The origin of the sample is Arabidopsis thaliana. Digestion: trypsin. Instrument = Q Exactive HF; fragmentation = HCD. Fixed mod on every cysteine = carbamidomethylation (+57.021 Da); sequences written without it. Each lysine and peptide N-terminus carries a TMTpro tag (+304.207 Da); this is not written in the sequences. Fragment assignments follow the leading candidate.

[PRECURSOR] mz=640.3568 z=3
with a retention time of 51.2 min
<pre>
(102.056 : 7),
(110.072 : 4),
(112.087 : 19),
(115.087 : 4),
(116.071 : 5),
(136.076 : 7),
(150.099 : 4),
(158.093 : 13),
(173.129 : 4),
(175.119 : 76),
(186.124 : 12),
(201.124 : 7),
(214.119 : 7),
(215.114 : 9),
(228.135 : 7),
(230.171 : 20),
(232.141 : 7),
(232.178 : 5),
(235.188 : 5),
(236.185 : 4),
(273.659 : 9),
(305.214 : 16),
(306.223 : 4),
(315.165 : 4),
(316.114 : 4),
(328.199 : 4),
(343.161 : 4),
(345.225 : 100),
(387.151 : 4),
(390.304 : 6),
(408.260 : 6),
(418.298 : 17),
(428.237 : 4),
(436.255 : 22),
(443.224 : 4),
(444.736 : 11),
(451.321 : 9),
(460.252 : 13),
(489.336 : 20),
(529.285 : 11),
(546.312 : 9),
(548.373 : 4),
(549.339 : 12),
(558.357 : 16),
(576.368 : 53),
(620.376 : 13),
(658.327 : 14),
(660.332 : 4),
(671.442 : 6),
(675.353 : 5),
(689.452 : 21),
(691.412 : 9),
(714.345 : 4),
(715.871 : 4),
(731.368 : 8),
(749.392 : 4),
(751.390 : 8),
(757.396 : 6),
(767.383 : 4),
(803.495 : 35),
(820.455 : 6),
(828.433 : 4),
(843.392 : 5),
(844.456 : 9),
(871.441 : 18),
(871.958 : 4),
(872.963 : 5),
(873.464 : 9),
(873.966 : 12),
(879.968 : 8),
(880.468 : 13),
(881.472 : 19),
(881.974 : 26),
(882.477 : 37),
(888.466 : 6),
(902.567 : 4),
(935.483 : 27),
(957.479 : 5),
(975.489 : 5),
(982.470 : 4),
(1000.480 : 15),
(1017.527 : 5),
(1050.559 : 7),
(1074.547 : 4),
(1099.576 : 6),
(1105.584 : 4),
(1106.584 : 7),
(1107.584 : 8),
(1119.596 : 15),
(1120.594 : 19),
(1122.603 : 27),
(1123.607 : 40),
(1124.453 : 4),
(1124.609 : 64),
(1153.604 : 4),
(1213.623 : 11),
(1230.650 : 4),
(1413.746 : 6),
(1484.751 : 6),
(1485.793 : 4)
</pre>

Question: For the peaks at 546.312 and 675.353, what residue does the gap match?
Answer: Observed 129.041, residue mass 129.043, matched to glutamate (E).

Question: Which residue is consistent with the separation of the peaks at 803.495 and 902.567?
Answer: The difference is 99.072, which corresponds to valine (V), residue mass 99.068.

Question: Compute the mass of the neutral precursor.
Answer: Evaluating 3 × (m/z − 1.00728) gives 1918.049 Da.

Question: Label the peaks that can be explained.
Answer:
* 102.056 = imm. E
* 112.087 = imm. R-NH3
* 158.093 = y1-NH3
* 175.119 = y1
* 273.659 = y4++
* 305.214 = tag ion
* 315.165 = int SIN
* 343.161 = int NVE
* 390.304 = a1
* 418.298 = b1
* 428.237 = y3-NH3
* 444.736 = y7++
* 489.336 = b2
* 529.285 = y4-NH3
* 546.312 = y4
* 548.373 = a3
* 558.357 = b3-H2O
* 576.368 = b3
* 658.327 = y5-NH3
* 671.442 = b4-H2O
* 675.353 = y5
* 689.452 = b4
* 715.871 = y12++
* 751.390 = y13++
* 757.396 = y6-NH3
* 803.495 = b5
* 871.441 = y7-NH3
* 888.466 = y7
* 902.567 = b6
* 1000.480 = y8-NH3
* 1484.751 = y13-NH3

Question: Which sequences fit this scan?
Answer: LASINVENVETNRR (prob. 0.99)

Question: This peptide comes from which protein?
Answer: Fructose-bisphosphate aldolase 8, cytosolic (FBA8, Q9LF98), residues 40 to 53; it is shared, with other genes numbering 2.

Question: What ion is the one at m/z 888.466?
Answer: m/z 888.466 is labelled y7, which refers to the last 7 residues (NVETNRR), charge 1+.

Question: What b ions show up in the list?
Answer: b1, b2, b3, b4, b5 and b6.